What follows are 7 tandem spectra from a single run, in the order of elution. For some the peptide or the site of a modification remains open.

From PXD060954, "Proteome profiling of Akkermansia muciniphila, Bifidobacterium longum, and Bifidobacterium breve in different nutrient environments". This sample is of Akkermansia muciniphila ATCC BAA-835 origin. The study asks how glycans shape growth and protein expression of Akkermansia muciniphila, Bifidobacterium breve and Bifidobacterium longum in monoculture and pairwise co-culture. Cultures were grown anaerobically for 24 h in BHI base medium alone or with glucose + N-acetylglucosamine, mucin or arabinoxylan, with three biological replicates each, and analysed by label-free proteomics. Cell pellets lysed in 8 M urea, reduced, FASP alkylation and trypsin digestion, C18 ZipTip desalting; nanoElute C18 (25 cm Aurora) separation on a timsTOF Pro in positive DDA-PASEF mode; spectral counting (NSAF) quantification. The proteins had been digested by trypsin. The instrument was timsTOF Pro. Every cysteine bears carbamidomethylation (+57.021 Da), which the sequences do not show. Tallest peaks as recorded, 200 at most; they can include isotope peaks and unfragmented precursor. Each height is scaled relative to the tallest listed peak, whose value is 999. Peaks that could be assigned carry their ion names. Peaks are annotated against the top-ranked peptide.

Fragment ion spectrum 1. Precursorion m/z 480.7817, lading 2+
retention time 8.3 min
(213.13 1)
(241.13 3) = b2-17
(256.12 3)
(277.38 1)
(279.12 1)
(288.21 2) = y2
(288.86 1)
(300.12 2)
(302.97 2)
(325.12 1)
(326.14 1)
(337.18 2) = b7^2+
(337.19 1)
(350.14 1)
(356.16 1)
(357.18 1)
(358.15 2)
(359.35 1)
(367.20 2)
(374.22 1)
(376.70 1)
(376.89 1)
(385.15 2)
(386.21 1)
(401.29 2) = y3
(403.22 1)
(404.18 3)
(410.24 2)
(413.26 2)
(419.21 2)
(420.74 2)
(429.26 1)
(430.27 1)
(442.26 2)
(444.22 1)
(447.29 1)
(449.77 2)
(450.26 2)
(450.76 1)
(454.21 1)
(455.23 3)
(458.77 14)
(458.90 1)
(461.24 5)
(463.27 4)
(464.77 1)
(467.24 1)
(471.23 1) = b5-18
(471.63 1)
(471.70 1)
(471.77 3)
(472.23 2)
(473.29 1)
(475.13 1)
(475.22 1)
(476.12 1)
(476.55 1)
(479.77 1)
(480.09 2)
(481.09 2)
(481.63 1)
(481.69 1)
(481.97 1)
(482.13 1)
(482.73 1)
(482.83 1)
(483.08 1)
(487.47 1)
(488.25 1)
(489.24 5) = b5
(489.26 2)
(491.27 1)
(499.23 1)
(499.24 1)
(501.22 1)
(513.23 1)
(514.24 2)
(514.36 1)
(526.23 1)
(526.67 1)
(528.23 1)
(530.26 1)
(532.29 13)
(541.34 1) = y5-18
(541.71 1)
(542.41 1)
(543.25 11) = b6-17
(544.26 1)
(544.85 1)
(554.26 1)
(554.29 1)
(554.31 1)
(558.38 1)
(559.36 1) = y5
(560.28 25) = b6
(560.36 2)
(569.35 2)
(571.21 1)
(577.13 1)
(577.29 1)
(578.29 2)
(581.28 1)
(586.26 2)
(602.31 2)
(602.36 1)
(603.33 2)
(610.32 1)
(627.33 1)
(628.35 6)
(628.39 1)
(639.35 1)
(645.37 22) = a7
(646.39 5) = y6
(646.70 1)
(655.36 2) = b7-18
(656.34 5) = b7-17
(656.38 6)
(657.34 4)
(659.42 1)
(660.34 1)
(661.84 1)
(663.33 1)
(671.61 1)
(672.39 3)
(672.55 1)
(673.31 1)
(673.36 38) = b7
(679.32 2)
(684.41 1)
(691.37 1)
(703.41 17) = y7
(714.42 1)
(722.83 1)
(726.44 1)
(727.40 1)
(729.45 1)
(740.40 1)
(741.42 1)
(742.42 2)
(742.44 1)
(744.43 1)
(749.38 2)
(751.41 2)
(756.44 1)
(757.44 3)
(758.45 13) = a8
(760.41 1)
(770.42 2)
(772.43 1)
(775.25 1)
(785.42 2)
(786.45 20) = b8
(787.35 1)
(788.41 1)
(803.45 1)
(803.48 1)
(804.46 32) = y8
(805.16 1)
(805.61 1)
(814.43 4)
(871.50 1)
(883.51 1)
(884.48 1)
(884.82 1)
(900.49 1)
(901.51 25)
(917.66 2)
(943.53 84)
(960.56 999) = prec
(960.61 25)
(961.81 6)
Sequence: RTGSSAILR (confidence 75%) or TRTNSLIR (confidence 15%)
Observed mass: 959.549 Da

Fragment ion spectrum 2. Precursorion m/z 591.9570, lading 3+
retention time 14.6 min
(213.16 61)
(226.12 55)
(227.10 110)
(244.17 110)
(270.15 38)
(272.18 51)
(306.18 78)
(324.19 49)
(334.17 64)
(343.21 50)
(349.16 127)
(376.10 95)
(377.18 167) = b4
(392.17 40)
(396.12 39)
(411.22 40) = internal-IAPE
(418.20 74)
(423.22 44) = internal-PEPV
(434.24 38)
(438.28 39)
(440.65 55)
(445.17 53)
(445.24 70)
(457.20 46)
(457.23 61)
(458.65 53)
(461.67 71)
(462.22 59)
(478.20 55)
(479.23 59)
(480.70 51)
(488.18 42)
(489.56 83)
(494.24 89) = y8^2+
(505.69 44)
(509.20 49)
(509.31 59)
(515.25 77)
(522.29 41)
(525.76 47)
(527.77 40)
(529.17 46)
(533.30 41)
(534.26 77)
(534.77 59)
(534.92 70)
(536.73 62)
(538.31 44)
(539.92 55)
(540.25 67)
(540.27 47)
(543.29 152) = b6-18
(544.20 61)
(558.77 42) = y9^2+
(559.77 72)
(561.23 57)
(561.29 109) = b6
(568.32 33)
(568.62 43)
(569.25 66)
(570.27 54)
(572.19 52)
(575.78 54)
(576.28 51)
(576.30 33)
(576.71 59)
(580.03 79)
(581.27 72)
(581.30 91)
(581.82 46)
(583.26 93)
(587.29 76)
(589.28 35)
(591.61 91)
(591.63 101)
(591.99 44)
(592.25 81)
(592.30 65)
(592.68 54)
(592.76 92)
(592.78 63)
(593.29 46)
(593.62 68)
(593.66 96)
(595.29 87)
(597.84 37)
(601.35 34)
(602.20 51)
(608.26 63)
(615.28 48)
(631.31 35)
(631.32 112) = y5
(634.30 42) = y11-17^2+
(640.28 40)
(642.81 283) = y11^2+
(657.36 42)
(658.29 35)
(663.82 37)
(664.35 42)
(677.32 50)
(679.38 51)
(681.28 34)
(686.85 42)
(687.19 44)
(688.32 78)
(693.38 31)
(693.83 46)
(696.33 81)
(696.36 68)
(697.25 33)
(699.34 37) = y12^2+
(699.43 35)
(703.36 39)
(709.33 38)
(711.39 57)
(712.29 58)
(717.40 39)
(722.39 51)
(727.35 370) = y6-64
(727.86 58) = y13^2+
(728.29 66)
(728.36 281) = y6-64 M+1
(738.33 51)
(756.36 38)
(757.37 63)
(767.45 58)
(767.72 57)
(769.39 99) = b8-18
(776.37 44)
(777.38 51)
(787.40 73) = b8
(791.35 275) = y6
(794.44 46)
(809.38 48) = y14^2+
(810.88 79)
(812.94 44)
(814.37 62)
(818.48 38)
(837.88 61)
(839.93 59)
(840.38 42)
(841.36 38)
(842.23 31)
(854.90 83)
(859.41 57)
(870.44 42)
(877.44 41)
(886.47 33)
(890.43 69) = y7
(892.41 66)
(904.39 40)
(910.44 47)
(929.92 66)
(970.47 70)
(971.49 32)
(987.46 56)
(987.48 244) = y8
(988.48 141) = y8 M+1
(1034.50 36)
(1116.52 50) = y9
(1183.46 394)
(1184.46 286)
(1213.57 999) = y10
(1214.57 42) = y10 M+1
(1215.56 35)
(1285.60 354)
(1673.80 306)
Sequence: VGYGIAPEPVCSM(ox)LHK (confidence 99%)
Precursor mass error: -5.5 ppm; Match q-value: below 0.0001; Observed mass: 1772.849 Da; Order not shown by the fragments: V1-G2, S12-K16

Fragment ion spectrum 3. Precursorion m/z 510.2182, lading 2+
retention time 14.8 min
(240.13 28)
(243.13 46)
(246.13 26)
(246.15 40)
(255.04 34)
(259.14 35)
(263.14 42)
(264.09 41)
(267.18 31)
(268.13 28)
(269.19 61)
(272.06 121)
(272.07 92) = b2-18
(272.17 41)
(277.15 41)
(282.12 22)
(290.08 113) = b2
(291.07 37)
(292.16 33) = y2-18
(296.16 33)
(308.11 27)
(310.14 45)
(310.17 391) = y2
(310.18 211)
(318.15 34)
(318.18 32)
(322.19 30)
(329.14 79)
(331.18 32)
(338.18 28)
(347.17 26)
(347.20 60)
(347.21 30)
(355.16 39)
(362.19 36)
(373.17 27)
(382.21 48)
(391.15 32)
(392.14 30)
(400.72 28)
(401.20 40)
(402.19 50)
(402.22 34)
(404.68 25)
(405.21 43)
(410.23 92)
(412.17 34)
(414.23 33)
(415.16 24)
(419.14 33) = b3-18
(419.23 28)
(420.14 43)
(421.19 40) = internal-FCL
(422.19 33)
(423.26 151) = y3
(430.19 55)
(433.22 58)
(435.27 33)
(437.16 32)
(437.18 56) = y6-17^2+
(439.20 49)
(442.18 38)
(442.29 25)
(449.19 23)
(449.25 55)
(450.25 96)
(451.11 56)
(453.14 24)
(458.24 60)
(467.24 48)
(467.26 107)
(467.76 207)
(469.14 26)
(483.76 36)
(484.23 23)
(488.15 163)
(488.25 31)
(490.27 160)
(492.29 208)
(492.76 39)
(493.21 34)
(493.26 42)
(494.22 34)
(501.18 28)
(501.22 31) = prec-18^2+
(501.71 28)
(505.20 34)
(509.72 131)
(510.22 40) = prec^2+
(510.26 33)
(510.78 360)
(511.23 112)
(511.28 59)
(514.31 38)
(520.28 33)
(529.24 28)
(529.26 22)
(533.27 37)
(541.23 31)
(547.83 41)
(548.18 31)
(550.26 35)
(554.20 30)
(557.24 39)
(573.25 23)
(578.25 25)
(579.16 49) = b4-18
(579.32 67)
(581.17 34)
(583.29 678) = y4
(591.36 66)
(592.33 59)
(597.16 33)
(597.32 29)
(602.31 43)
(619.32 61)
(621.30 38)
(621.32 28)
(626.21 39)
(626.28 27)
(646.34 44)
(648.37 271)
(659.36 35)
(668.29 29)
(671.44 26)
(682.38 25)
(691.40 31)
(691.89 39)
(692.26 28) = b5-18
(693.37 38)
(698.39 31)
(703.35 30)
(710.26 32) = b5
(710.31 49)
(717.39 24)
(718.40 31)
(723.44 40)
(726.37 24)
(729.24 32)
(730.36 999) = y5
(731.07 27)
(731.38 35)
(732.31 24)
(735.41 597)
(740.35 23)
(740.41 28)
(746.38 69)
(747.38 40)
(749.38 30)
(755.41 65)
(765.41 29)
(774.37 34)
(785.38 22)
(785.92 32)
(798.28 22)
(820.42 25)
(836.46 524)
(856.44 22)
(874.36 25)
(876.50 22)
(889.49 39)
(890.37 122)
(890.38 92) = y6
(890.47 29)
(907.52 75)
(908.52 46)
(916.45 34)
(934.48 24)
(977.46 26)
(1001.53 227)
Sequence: ECFCLYK (confidence 99%)
Precursor mass error: -3.3 ppm; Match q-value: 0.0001; Observed mass: 1018.422 Da; Order not shown by the fragments: Y6-K7

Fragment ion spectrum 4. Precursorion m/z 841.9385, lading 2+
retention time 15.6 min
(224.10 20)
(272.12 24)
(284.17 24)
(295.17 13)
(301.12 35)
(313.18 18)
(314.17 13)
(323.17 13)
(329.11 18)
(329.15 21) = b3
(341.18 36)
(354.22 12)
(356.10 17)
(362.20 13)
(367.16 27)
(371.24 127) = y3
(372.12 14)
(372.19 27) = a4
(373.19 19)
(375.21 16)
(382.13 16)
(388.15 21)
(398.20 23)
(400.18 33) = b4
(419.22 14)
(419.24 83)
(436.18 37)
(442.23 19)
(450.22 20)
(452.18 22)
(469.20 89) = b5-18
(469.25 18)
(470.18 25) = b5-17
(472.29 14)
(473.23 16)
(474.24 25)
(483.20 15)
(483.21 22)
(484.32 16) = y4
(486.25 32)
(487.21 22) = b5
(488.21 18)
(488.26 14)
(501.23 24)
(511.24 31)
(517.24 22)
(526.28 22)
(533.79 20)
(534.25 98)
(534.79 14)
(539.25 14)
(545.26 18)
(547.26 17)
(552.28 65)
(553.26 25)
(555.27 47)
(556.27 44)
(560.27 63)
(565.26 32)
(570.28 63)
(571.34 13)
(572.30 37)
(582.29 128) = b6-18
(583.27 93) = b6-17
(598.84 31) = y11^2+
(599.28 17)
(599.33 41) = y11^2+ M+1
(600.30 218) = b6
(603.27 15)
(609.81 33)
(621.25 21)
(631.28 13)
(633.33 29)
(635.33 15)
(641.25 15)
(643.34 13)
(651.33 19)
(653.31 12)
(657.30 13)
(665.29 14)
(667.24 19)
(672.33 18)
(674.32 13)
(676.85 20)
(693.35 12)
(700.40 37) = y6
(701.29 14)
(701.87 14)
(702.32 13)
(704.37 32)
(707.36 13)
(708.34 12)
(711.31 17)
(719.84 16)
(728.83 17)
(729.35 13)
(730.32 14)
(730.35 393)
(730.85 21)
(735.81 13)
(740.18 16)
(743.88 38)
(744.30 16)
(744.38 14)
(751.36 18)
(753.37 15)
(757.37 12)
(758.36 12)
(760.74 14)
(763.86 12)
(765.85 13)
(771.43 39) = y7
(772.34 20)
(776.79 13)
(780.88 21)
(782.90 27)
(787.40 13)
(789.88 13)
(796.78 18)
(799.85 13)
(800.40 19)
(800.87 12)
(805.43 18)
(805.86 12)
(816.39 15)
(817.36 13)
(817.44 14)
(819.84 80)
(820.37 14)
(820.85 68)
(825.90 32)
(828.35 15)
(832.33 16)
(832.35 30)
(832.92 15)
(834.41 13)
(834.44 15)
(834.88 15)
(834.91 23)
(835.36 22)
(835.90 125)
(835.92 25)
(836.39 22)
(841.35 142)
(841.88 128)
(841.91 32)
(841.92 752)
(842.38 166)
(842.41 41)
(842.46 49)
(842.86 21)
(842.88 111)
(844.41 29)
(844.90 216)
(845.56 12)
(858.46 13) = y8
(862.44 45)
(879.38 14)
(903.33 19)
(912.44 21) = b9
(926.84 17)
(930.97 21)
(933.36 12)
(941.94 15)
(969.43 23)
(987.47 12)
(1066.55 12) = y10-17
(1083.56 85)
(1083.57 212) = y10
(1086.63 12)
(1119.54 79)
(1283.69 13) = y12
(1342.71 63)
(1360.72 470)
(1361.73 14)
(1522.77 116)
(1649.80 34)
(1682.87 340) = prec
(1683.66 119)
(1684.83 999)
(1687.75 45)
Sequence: VNDASLPQSATDIPVR (confidence 90%)
Precursor mass error: -0.6 ppm; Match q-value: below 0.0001; Observed mass: 1681.862 Da; Order not shown by the fragments: V1-D3, P7-Q8, T11-D12, P14-R16

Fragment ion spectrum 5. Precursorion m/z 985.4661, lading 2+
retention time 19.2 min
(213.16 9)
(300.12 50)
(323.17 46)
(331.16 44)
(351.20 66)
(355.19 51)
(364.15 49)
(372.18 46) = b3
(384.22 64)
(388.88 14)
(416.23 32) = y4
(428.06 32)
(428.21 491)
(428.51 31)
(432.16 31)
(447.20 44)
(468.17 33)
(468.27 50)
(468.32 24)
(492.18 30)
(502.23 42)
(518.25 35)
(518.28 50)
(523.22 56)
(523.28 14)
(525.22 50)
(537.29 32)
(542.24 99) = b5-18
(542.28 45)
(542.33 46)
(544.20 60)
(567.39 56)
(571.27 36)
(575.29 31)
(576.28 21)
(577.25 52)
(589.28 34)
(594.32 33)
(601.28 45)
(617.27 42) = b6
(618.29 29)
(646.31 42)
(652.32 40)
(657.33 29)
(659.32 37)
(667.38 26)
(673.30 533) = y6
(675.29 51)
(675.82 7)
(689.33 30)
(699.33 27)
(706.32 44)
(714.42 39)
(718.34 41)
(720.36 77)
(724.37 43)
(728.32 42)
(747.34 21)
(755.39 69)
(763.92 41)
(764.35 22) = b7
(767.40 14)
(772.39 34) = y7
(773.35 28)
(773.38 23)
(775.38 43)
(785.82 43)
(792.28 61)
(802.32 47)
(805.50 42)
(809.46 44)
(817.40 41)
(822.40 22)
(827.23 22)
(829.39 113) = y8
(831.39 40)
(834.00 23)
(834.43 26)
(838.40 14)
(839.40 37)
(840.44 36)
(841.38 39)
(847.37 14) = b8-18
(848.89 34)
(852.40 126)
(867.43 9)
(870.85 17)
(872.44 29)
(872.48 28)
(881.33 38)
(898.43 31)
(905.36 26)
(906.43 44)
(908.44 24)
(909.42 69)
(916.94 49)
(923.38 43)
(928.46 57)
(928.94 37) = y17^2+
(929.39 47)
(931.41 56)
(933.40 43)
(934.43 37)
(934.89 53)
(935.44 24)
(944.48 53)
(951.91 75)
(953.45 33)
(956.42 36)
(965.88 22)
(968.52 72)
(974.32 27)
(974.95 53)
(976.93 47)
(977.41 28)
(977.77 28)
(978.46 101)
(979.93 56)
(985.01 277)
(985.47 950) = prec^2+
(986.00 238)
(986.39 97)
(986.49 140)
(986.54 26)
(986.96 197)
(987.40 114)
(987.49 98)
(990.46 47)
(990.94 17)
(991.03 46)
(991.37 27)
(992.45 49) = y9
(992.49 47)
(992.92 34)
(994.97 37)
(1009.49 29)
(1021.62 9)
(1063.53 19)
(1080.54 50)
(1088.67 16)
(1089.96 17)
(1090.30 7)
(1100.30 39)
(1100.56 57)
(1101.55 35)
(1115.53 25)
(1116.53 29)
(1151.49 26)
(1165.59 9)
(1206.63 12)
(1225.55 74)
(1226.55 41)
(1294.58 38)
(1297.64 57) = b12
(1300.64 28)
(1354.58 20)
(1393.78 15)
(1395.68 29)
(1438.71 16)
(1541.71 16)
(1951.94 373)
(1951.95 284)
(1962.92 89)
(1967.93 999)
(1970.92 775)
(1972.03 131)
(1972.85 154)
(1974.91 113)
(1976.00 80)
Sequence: IEESTGFTLYGVPCPSRG (confidence 90%)
Precursor mass error: -3.8 ppm; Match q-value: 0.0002; Observed mass: 1968.918 Da; Order not shown by the fragments: S4-G6, T8-L9, P13-C14, P15-G18

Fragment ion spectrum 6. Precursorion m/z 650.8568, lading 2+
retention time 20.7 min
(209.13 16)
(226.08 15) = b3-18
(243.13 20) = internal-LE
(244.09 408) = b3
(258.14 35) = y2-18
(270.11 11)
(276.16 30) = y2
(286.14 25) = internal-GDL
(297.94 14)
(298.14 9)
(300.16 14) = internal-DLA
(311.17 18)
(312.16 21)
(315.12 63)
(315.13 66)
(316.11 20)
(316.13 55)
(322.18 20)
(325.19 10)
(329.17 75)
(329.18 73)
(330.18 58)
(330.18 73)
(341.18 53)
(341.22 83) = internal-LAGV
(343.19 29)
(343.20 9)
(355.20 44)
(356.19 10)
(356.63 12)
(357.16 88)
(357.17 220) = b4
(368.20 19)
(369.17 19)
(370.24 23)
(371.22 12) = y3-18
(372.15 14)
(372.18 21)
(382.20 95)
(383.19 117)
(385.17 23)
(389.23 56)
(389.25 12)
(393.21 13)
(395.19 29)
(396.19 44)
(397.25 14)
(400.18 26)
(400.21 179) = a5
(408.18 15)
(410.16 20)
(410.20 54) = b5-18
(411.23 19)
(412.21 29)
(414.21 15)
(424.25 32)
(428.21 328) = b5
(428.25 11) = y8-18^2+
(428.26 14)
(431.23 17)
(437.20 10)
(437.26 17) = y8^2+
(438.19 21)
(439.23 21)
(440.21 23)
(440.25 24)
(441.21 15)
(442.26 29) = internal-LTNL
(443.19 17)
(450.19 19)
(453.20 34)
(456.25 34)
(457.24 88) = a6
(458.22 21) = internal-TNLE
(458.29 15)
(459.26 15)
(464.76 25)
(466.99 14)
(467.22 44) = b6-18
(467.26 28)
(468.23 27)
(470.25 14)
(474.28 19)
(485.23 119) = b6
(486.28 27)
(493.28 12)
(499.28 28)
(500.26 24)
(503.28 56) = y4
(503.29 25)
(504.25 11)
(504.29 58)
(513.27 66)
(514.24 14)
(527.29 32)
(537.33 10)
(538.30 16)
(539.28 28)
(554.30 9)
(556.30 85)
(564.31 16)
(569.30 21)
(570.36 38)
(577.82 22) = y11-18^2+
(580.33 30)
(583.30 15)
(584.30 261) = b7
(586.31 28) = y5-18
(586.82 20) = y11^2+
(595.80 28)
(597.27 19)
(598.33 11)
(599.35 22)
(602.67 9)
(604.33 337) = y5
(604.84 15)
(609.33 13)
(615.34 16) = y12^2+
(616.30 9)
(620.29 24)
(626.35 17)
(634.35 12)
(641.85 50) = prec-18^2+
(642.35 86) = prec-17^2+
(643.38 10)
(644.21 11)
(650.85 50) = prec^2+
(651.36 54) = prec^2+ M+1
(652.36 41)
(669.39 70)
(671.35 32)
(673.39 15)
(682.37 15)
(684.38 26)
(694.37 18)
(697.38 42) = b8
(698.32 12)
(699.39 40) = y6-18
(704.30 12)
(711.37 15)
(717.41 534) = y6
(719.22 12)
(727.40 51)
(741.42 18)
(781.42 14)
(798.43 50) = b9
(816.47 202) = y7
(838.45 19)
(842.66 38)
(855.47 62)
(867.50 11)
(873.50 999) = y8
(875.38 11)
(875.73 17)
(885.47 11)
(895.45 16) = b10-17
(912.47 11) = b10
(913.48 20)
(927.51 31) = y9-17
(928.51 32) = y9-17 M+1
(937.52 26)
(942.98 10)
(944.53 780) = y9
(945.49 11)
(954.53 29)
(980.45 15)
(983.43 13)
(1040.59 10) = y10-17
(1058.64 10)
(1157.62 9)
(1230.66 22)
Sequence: AGDLAGVLTNLEK (confidence 99%)
Precursor mass error: -3.4 ppm; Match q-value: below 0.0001; Observed mass: 1299.699 Da; Order not shown by the fragments: E12-K13

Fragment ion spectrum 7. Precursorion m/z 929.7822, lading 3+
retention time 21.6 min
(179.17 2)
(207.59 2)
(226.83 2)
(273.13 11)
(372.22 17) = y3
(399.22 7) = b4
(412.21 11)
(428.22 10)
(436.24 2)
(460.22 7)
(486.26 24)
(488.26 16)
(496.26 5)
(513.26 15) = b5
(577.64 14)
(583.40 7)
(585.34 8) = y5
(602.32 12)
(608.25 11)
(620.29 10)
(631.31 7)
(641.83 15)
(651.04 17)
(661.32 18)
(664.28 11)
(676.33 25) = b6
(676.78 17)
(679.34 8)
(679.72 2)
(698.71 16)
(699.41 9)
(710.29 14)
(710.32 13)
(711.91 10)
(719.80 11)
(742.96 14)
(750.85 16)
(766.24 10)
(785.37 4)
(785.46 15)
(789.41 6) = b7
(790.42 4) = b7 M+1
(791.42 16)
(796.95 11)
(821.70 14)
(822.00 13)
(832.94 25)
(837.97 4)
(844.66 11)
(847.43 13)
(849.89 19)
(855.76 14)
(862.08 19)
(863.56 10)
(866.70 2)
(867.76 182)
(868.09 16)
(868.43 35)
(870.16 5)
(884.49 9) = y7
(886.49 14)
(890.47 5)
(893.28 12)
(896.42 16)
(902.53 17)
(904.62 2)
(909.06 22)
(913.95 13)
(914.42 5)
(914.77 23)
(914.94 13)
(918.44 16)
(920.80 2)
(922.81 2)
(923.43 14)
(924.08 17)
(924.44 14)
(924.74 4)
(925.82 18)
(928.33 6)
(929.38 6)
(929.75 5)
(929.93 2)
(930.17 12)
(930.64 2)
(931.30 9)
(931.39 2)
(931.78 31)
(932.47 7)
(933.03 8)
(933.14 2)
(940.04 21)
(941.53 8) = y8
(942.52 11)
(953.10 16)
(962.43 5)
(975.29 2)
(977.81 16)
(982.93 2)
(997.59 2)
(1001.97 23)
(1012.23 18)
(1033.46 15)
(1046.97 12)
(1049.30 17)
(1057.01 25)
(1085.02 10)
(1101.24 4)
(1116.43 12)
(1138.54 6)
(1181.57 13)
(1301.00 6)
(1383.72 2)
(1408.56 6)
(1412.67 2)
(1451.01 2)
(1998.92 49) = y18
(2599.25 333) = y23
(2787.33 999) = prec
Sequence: TSPINYIGDFHDGVNDTGWIVNPQK (confidence 90%)
Precursor mass error: -1.9 ppm; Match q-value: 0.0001; Observed mass: 2786.325 Da; Order not shown by the fragments: T1-S2, P3-I4, G8-T17, W19-I20, V21-N22, P23-K25